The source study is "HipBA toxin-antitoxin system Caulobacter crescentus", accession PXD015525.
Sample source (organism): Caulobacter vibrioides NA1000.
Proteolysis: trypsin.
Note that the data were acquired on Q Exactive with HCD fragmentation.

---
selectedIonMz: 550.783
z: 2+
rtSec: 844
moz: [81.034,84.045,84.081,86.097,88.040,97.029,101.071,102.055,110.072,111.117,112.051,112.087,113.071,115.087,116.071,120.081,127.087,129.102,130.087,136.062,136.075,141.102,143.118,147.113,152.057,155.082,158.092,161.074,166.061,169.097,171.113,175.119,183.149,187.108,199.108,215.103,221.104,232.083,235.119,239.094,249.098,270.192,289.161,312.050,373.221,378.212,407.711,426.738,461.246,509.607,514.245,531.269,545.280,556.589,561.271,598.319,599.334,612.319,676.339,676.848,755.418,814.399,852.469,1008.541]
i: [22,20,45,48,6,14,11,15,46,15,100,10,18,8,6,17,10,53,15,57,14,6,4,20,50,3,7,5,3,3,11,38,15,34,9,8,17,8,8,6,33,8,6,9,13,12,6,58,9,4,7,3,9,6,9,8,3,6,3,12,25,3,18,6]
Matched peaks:
y8²⁺: 426.74
Imm-L/I: 86.10
Imm-H: 110.07
y1: 175.12
b2: 249.10
y7: 755.42
a1: 84.05
y8: 852.47
a2: 221.10
y7²⁺: 378.21
Imm-Q: 101.07
Imm-R-NH3: 112.09
y5: 545.28
y1-NH3: 158.09
y2: 289.16
Rank 1: (-17.03)-QHPPLANANR (0.99)
Modifications: cyclisation to pyroglutamate on the N-terminus | Formula: C47H73N17O14 | Cleavages seen: 5 of 9 | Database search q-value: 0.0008 | Protein: Endo-1,3-1,4-beta glucanase-related protein (CCNA_01698, A0A0H3C8R4) | Protein positions: 163-172 | Measured neutral mass: 1099.551 Da